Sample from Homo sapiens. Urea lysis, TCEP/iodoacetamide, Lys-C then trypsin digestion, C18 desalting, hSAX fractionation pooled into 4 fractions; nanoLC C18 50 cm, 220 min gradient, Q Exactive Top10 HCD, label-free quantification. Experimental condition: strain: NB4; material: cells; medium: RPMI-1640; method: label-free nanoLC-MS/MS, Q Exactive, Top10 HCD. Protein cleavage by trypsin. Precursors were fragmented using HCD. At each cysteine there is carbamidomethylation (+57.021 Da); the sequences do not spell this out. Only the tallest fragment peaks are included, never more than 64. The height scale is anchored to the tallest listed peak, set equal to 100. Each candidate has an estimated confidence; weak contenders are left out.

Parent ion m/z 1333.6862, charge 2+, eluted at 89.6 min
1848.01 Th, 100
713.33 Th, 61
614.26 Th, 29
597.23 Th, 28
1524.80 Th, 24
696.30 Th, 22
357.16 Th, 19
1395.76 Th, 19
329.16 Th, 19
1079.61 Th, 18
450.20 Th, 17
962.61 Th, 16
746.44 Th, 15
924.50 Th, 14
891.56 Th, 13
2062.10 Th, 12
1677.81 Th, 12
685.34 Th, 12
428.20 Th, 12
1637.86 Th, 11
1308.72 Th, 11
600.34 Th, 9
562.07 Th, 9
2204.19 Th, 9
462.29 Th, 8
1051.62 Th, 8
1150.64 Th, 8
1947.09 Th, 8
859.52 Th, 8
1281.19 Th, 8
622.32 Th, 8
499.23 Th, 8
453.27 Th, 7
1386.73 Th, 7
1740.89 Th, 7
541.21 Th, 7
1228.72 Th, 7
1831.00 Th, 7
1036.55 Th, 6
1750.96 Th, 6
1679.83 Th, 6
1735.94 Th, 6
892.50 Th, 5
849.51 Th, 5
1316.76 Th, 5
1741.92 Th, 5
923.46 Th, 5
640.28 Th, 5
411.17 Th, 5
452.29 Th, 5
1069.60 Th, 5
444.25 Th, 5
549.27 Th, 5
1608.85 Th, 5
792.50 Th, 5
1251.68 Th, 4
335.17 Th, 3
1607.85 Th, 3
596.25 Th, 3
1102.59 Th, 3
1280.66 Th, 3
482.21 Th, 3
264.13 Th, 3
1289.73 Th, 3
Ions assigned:
y4 462.29
y7 +GQV 746.44
y8 +L 859.52
y10 +GY 1079.61
y11 +A 1150.64
y12 +T 1251.68
y13 +G 1308.72
y14 +S 1395.76
y15 +E 1524.80
y16 +I 1637.86
y17 +L 1750.96
y18 +P 1848.01
y18(2+) 924.50
y19 +V 1947.09
y20 +D 2062.10
y22 +AA 2204.19
y22(2+) 1102.59
y18-NH3 1831.00
int PLIE 453.27
Call: [Acetyl]-M[Oxidation]CLAADVPLIESGTAGYLGQVTTIK
Conf.: probable, 90%
Elemental formula: C116H192N28O39S2; Monoisotopic mass: 2665.3343 Da; Precursor mass error: +8.8 ppm; Explained intensity: 40%; Protein: SUMO-activating enzyme subunit 2 (UBA2, Q9UBT2); Measured neutral mass: 2665.358 Da; Order taken from the database: M1-L3, G16-Y17, G19-V21, T22-K25